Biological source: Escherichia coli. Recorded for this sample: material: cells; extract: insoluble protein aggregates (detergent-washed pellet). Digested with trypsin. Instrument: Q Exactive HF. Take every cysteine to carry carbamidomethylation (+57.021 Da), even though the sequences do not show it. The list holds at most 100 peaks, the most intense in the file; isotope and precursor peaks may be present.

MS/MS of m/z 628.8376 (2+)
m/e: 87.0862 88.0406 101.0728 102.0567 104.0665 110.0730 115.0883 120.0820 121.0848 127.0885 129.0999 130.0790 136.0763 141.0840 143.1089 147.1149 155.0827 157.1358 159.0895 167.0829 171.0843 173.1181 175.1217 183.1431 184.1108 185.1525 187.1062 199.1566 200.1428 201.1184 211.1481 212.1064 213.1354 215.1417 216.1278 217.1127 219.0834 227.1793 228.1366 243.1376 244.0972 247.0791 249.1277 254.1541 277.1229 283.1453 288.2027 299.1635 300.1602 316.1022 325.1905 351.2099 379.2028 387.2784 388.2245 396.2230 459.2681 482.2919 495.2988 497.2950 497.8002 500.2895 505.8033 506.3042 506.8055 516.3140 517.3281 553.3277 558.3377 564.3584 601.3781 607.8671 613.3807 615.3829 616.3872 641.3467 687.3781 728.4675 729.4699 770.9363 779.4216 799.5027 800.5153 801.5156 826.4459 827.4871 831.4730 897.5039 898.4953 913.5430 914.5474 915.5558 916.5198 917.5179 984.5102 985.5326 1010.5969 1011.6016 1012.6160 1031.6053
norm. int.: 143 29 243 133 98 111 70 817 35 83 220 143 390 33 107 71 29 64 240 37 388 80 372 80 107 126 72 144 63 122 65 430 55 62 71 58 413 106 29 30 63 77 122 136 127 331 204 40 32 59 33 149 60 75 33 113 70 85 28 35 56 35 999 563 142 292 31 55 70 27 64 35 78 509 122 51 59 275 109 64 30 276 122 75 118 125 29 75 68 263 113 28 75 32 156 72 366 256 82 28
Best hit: DMPNALVEVLR (99%)
Formula: C54H93N15O17S; Theoretical neutral mass: 1255.6595 Da; Mass error: +0.9 ppm; Share of listed intensity explained: 37%; Cleavages seen: 8 of 10; Protein match: Polyphosphate kinase (ppk, P0A7B2)
Fragment assignments: y1 +R at 175.1217 | y2 +L at 288.2027 | y4 +EV at 516.3140 | y5 +V at 615.3829 | y6 +L at 728.4675 | y7 +A at 799.5027 | y8 +N at 913.5430 | y9 +P at 1010.5969 | y9++ at 505.8033 | y9-NH3++ at 497.2950 | a1 at 88.0406 | int. PNAL at 396.2230 | y9++ M+1 at 506.3042 | y9++ M+2 at 506.8055 | y5 M+1 at 616.3872 | y6 M+1 at 729.4699 | y8 M+1 at 914.5474 | y8 M+2 at 915.5558 | y9 M+1 at 1011.6016